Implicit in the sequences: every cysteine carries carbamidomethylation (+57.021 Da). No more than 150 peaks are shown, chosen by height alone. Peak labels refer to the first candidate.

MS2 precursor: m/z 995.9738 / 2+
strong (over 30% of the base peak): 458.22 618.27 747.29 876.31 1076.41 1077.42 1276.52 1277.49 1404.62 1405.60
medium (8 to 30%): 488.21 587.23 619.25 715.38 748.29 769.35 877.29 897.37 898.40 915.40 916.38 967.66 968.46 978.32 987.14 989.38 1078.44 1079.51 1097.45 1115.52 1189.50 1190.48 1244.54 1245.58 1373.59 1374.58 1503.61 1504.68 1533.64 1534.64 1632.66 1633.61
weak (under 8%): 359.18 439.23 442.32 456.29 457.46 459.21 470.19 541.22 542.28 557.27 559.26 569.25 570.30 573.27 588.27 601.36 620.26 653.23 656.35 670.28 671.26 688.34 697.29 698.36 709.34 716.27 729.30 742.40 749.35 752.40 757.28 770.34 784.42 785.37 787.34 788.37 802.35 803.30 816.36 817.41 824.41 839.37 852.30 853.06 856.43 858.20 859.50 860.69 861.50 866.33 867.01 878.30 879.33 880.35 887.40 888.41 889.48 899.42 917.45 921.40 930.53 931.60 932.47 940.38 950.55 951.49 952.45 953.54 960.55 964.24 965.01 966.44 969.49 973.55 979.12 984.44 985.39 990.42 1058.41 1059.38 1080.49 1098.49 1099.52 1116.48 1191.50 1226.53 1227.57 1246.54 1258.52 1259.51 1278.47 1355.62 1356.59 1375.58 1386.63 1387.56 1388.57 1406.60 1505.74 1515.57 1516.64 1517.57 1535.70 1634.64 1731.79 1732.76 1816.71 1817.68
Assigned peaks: [(359.18, "b(3)"), (458.22, "y(3)"), (459.21, "y(3) M+1"), (470.19, "b(4)-H2O"), (488.21, "b(4)"), (559.26, "a(5)"), (569.25, "b(5)-H2O"), (587.23, "b(5)"), (588.27, "b(5) M+1"), (618.27, "y(4)"), (619.25, "y(4) M+1"), (697.29, "b(6)-H2O"), (715.38, "b(6)"), (716.27, "b(6) M+1"), (729.30, "y(5)-H2O"), (747.29, "y(5)"), (748.29, "y(5) M+1"), (802.35, "b(7)"), (803.30, "b(7) M+1"), (876.31, "y(6)"), (877.29, "y(6) M+1"), (887.40, "a(8)"), (897.37, "b(8)-H2O"), (915.40, "b(8)"), (916.38, "b(8) M+1"), (984.44, "b(9)-H2O"), (987.14, "precursor-H2O++"), (989.38, "y(7)"), (990.42, "y(7) M+1"), (1058.41, "y(8)-H2O"), (1076.41, "y(8)"), (1077.42, "y(8) M+1"), (1097.45, "b(10)-H2O"), (1115.52, "b(10)"), (1116.48, "b(10) M+1"), (1189.50, "y(9)"), (1190.48, "y(9) M+1"), (1226.53, "b(11)-H2O"), (1244.54, "b(11)"), (1245.58, "b(11) M+1"), (1258.52, "y(10)-H2O"), (1276.52, "y(10)"), (1277.49, "y(10) M+1"), (1355.62, "b(12)-H2O"), (1373.59, "b(12)"), (1374.58, "b(12) M+1"), (1386.63, "y(11)-H2O"), (1387.56, "y(11)-NH3"), (1388.57, "y(11)-NH3 M+1"), (1404.62, "y(11)"), (1405.60, "y(11) M+1"), (1503.61, "y(12)"), (1504.68, "y(12) M+1"), (1515.57, "b(13)-H2O"), (1533.64, "b(13)"), (1534.64, "b(13) M+1"), (1632.66, "y(13)"), (1633.61, "y(13) M+1"), (1731.79, "y(14)"), (1732.76, "y(14) M+1"), (1816.71, "b(15)"), (1817.68, "b(15) M+1")]
Assignment: MQVEVQSLSLEECPWR
Confidence: high
Modified residues: only the fixed ones; Molecular formula: C85H135N23O28S2; Calculated mass: 1989.9288 Da; Precursor mass error: +2.1 ppm; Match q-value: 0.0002; Residues whose order the peaks leave open: M1-Q2, P14-W15

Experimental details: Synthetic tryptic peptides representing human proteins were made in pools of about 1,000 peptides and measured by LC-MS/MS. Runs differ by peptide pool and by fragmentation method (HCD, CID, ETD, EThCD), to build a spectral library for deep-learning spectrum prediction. Experimental condition: run type: standard; material: synthetic tryptic peptide pool. Fragmentation: CID; instrument: Orbitrap Fusion ETD. Low-resolution MS/MS; allow 0.5 m/z on fragment masses. Sample: chemically synthesised peptides.